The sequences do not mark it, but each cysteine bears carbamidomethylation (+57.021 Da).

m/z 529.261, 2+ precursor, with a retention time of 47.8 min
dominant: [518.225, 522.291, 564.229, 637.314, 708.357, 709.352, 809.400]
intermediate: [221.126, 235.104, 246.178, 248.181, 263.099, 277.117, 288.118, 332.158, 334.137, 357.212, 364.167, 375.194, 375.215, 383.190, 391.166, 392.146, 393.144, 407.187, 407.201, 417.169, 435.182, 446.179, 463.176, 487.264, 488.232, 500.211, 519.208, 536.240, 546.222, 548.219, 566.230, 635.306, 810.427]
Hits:
- TFTADFEVK, probability 0.99
Modified residues: none
Molecular formula: C49H72N10O16
Theoretical neutral mass: 1056.5128 Da
Intensity explained: 54%
Backbone bonds with an ion: 5 of 8
Precursor neutral mass: 1056.507 Da
Annotation:
246.18: y2
522.29: y4
637.31: y5
708.36: y6
809.40: y7
536.24: b5
357.21: y3-H2O
332.16: b3-H2O
518.23: b5-H2O
221.13: a2
263.10: internal-DF
277.12: internal-FE
288.12: internal-TAD
334.14: internal-ADF
392.15: internal-DFE

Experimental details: For digestion, trypsin was used. MS used: timsTOF Pro.